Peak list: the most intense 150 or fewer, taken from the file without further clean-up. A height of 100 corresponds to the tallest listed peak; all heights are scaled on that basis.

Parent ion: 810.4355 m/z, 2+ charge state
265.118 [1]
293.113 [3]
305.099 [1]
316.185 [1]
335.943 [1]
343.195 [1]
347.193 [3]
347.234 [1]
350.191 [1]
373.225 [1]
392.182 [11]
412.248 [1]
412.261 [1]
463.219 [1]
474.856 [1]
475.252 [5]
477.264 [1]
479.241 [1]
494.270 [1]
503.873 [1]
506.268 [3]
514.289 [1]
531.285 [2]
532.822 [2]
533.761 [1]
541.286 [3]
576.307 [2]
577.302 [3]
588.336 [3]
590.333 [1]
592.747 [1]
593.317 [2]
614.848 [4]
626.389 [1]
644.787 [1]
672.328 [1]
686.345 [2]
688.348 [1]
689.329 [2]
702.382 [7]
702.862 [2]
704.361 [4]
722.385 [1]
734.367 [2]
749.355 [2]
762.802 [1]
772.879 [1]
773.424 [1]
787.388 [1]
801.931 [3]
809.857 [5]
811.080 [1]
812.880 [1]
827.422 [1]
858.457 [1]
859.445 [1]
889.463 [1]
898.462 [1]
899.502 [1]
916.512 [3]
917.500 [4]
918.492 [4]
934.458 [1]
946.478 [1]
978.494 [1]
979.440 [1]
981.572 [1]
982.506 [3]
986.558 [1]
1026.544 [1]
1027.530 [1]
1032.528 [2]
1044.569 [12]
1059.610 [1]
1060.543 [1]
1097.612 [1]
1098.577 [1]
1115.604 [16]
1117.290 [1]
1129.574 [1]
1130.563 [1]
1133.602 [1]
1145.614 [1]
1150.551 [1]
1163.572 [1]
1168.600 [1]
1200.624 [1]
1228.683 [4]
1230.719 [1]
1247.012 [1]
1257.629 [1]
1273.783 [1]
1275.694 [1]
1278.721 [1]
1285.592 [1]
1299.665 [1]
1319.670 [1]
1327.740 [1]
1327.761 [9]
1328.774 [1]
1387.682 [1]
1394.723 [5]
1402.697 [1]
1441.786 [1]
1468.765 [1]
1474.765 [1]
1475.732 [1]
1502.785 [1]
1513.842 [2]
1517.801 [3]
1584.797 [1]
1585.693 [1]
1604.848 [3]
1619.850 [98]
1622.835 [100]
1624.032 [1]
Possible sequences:
1. YEVLAQK[hydroxyisobutyryl]NLQEAK [high]
Formula: C72H118N18O24 | Monoisotopic mass: 1618.8566 Da | Mass error: -0.1 ppm | Explained intensity: 25% | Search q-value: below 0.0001 | Protein match: Keratin, type I cytoskeletal 20 (Krt20, Q9D312) | Residues: 253-265 | Protein's organism: Mus musculus | Neutral mass: 1618.856 Da | Stretches of unproven order: Y1-E2, E11-K13
Interpreted peaks:
  1115.604 y9
  1044.569 y8
  392.182 b3
  1327.761 y11
  702.382 y6
  475.252 y4
  918.492 b7
  614.848 y10^2
  704.361 b6
  1228.683 y10
  588.336 y5
  293.113 b2
  347.193 y3
  916.512 y7
  801.931 precursor-17^2
  576.307 b5
  686.345 b6-18
  1032.528 b8
  1328.774 y11 iso1
  1098.577 y9-17
  1145.614 b9
  265.118 a2

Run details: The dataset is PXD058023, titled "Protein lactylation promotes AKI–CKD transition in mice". Origin (species): Mus musculus. The digest was prepared with trypsin. The instrument used was timsTOF Pro. Fragments with a clear isotope pattern were recalculated as singly charged ions.